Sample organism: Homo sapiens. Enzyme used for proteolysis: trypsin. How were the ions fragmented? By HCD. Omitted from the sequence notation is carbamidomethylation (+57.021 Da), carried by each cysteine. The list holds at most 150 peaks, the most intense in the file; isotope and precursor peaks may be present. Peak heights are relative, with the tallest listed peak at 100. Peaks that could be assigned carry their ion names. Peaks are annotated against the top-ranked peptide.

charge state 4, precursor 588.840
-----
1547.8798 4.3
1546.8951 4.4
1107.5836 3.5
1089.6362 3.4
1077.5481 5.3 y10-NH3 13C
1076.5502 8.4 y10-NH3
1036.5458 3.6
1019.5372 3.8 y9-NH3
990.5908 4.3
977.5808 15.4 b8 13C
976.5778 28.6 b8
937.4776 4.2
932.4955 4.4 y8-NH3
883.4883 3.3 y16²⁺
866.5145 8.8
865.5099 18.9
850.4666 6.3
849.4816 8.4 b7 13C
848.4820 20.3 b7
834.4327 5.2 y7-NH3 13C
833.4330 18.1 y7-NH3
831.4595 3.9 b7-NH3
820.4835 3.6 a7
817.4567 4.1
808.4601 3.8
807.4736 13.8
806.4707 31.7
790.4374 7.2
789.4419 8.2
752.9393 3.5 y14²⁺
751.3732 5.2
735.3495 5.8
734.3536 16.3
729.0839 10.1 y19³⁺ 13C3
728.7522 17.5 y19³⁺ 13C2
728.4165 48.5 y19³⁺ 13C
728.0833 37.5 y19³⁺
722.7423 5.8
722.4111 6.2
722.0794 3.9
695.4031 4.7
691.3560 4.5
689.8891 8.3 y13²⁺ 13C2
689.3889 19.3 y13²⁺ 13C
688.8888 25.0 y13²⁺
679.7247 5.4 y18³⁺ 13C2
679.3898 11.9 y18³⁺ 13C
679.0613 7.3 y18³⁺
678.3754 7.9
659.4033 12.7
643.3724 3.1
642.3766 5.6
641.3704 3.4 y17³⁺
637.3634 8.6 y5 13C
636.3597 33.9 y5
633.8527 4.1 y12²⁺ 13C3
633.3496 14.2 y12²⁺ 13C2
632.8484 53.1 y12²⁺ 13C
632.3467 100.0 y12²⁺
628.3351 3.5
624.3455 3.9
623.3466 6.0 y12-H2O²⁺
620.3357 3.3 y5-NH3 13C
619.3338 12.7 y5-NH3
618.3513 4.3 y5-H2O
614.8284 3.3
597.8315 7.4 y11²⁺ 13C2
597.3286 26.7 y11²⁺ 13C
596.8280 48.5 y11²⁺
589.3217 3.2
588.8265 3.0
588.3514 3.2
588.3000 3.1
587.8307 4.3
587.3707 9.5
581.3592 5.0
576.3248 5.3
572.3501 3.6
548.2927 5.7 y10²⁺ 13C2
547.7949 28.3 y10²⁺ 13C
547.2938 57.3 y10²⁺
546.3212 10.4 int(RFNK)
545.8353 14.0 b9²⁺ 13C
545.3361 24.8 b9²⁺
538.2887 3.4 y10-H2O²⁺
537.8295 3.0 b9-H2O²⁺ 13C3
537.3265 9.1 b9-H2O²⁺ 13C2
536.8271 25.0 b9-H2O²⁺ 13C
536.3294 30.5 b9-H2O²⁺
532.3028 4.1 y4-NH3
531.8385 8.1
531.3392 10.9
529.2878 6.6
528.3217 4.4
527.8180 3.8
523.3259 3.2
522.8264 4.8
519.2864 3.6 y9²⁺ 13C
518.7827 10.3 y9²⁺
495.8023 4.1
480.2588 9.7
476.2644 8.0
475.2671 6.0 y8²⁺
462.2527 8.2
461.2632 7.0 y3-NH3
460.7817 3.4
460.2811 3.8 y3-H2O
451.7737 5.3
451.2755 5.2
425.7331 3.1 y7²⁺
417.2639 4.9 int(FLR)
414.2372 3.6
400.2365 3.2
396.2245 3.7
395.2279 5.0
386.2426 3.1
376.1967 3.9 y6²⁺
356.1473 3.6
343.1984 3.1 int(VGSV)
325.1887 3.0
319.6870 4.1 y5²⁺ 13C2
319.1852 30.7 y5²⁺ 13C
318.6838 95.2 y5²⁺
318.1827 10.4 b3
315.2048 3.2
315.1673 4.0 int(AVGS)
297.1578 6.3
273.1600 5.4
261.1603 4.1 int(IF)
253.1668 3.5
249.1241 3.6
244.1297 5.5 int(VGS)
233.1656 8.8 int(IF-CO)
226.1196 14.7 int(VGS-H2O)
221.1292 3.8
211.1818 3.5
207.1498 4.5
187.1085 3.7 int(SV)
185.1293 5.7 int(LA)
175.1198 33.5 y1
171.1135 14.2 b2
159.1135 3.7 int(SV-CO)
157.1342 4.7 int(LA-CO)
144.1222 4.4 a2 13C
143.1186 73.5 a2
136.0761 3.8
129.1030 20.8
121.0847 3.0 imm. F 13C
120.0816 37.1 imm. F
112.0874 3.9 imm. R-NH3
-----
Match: GIFLRFNKLAVGSVVDSAFRR, almost certain
Theoretical neutral mass: 2351.3226 Da; Explained intensity: 75%; From protein: Podocan (PODN, Q7Z5L7)